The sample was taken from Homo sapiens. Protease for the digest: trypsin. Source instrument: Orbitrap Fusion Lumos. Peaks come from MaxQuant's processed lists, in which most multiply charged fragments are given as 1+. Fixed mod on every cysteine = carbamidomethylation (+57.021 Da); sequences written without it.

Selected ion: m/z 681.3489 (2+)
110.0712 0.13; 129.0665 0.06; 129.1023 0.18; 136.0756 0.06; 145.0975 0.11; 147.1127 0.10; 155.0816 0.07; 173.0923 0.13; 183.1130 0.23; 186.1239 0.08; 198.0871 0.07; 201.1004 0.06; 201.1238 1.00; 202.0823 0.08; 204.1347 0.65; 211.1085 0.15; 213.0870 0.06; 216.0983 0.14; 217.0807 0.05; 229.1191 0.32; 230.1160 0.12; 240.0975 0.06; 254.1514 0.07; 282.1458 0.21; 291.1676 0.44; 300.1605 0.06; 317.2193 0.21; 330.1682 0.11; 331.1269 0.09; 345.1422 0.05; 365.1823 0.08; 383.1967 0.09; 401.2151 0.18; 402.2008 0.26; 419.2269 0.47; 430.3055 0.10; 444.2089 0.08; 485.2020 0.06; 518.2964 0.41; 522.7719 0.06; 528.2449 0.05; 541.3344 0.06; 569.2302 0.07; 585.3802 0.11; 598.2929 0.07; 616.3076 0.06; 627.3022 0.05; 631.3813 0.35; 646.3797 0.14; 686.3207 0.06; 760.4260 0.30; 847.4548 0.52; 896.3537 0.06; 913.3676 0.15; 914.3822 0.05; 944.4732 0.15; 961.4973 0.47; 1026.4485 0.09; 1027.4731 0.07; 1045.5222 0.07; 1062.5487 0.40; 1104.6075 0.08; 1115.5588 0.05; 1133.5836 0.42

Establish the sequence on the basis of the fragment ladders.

The precursor has m/z 681.3489 and charge 2+, which gives a neutral mass of 1360.683 Da.

The y ions, taken from the C-terminus, build up from water plus a proton (19.018):
y1 147.1127: +128.0949 = K
y2 204.1347: +57.0220 = G
y3 291.1676: +87.0329 = S
y4 419.2269: +128.0593 = Q
y5 518.2964: +99.0695 = V
y6 631.3813: +113.0849 = L/I
y7 760.4260: +129.0447 = E
y8 847.4548: +87.0288 = S
y9 961.4973: +114.0425 = N
y10 1062.5487: +101.0514 = T
y11 1133.5836: +71.0349 = A
From: last y ion; to: whole peptide (MH+); difference: 228.11 = a gap consistent with D + L/I, or E + V, or M + P

From a start of one proton (1.007), the b ions read from the N-terminal end:
b2 229.1191: +228.1118 = a gap consistent with D + L/I, or E + V, or M + P
b3 300.1605: +71.0414 = A

These singly charged ions give only part of the sequence: [228.1118]ATNSELVQSGK. Any L could be I.

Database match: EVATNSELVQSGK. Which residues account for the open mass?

EV weighs 228.111, for the gap of 228.1118.
Peptide mass: 1360.683 Da (calculated).

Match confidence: 0.99
Fragment ions:
y1-H2O 129.1023
int. AT-CO 145.0975
y1 147.1127
int. AT-H2O 155.0816
int. AT 173.0923
y2-H2O 186.1239
int. TN-H2O 198.0871
a2 201.1238
int. NS 202.0823
y2 204.1347
b2-H2O 211.1085
int. TN 216.0983
int. SE 217.0807
b2 229.1191
b3-H2O 282.1458
y3 291.1676
b3 300.1605
int. SEL 330.1682
int. NSE 331.1269
b4-H2O 383.1967
y4-H2O 401.2151
y4-NH3 402.2008
y4 419.2269
int. NSEL 444.2089
y5 518.2964
y10-H2O(2+) 522.7719
y6 631.3813
y7 760.4260
y8 847.4548
y9-NH3 944.4732
y9 961.4973
y10-NH3 1045.5222
y10 1062.5487
y11 1133.5836